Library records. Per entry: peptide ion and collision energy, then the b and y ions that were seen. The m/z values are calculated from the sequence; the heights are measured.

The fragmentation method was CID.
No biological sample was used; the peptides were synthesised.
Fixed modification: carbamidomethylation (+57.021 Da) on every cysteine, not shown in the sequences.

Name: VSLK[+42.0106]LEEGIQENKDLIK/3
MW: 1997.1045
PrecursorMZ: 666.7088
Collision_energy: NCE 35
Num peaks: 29
300.19 1 b3
373.28 3 y3
430.25 1 y7^2
470.30 9 b4
488.31 2 y4
494.28 2 y8^2
550.82 1 y9^2
579.33 13 y10^2
583.38 6 b5
616.40 1 y5
634.84 7 b11^2
643.85 13 y11^2
708.37 43 y12^2
712.42 1 b6
755.91 2 b13^2
764.91 100 y13^2
813.42 5 b14^2
841.47 4 b7
849.97 56 y14^2
859.49 2 y7
869.96 4 b15^2
898.49 2 b8
906.51 57 y15^2
926.51 3 b16^2
950.03 61 y16^2
987.55 1 y8
1011.57 2 b9
1157.65 1 y10
1382.72 1 b12

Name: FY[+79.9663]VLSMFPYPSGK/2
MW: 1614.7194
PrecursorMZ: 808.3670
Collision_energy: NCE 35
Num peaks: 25
291.17 3 y3
388.22 41 y4
391.11 20 b2
463.73 2 y8^2
490.17 29 b3
507.24 4 y9^2
551.28 7 y5
563.78 2 y10^2
603.26 48 b4
613.32 6 y11^2
648.34 99 y6
690.29 40 b5
734.83 13 y12^2
795.40 100 y7
821.33 18 b6
926.44 25 y8
968.40 45 b7
1013.48 70 y9
1065.45 3 b8
1126.56 25 y10
1225.63 16 y11
1228.51 40 b9
1325.57 4 b10
1412.60 6 b11
1469.62 5 b12

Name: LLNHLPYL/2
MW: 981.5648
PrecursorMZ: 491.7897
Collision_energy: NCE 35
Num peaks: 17
227.18 9 b2
295.17 16 y2
296.18 4 b5^2
341.22 3 b3
344.71 7 b6^2
378.71 4 y6^2
392.22 27 y3
426.24 100 b7^2
435.25 22 y7^2
478.28 11 b4
505.30 2 y4
591.36 28 b5
642.36 2 y5
688.41 14 b6
756.40 17 y6
851.48 49 b7
869.49 4 y7

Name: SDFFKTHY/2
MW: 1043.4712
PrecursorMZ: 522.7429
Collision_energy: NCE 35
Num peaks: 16
182.08 13 y1
203.07 7 b2
319.14 6 y2
348.18 2 y5^2
350.13 15 b3
420.19 13 y3
421.71 100 y6^2
432.21 36 b7^2
479.23 10 y7^2
497.20 5 b4
548.28 20 y4
625.30 3 b5
695.35 34 y5
726.35 4 b6
842.42 15 y6
863.40 17 b7

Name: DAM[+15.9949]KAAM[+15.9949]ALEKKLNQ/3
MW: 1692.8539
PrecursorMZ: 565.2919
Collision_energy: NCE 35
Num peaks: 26
261.12 4 y2
334.11 2 b3
376.16 2 b7^2
380.22 4 y6^2
411.68 6 b8^2
436.76 4 y7^2
462.20 2 b4
468.22 4 b9^2
472.28 4 y8^2
502.30 6 y4
532.74 8 b10^2
533.24 8 b5
545.80 10 y9^2
581.32 6 y10^2
604.28 4 b6
616.84 24 y11^2
630.39 100 y5
660.84 6 b12^2
680.88 20 y12^2
717.38 14 b13^2
751.31 6 b7
754.40 8 y13^2
759.44 10 y6
774.40 44 b14^2
789.92 10 y14^2
822.35 4 b8

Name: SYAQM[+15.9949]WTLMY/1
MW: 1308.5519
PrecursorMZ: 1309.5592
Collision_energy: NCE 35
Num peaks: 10
527.25 2 y4
597.23 4 b5
713.33 4 y5
783.31 9 b6
860.37 10 y6
884.36 11 b7
988.43 5 y7
997.44 42 b8
1059.46 5 y8
1128.49 100 b9